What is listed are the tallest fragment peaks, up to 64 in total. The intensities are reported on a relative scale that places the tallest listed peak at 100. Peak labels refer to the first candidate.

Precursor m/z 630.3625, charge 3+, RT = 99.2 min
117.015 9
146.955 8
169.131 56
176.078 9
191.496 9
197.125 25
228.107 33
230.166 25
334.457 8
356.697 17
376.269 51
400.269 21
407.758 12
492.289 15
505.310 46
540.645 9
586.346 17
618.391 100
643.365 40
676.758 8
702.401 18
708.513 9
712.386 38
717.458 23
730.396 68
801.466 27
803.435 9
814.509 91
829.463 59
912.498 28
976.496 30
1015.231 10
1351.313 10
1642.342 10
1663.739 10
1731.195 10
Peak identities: 376.269 [y1 +K(tmt)], 505.310 [y2 +E], 618.391 [y3 +L], 717.458 [y4 +V], 814.509 [y5 +P], 407.758 [y5²⁺], 400.269 [b2 +(tmt)-GL], 586.346 [b3 +W], 643.365 [b4 +G], 730.396 [b5 +S], 829.463 [b6 +V], 976.496 [b7 +M(ox)], 712.386 [b5-H2O], 912.498 [b7-CH4SO], 702.401 [a5], 801.466 [a6], 169.131 [int VP-CO], 197.125 [int VP], 230.166 [intact tag]
Putative peptide: (tmt)-GLWGSVM(ox)VPVLEK(tmt)
ID confidence: 99%
Next best: n/a
Modifications: a TMT 6/10/11-plex tag on the N-terminus, oxidation on M7 and a TMT 6/10/11-plex tag on K13; Formula: C82[13C]8H147N17[15N]2O22S; Error: -12.8 ppm; Matched intensity: 80%; Cleavages seen: 11 of 12; Source protein: Pleckstrin homology domain-containing family G member 5 (Plekhg5, Q66T02); Measured neutral mass: 1888.066 Da; Order not shown by the fragments: G1-L2

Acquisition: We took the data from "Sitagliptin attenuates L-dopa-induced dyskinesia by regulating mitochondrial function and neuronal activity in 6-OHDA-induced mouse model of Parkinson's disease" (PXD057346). Organism of origin: Mus musculus. Recorded for this sample: run type: fraction series; material: striatum; mixed conditions: vehicle + L-dopa and sitagliptin + L-dopa; fraction: fraction 03. The proteins were cleaved with trypsin. Setup: Orbitrap Exploris 240, HCD.